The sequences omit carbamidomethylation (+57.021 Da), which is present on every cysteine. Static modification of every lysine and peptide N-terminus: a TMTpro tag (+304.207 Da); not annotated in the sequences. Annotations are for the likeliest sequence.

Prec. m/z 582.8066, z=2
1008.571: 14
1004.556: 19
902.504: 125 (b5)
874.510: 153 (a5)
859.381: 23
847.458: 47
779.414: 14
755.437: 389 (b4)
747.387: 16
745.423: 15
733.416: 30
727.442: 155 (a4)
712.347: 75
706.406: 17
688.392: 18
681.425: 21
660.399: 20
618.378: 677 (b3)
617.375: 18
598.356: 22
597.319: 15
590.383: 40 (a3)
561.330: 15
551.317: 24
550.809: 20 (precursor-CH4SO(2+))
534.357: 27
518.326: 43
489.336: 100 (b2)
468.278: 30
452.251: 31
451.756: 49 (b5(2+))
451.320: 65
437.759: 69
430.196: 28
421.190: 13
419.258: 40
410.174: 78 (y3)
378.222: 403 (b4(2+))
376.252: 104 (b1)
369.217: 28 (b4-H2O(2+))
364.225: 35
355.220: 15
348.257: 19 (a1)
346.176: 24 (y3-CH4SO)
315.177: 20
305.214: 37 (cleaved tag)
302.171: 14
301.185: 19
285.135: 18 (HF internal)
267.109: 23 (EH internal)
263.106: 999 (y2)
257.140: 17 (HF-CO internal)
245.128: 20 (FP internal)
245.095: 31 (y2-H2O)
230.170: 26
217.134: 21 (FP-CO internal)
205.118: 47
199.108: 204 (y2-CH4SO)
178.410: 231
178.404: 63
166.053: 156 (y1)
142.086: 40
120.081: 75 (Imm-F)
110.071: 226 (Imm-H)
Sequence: ALEHFPM[Oxidation] - almost certain, 99%
Calculated monoisotopic mass: 1163.5970 Da
Error: +1.4 ppm
Backbone bonds with an ion: 6 of 6
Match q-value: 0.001
Organism: Homo sapiens
Observed mass: 1163.599 Da
Order not fixed by the main ion series: none

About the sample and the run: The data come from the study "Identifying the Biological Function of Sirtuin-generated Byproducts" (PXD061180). organism=Homo sapiens. The proteins underwent trypsin digestion. Spectra were acquired by HCD fragmentation; the instrument was Orbitrap Fusion Lumos.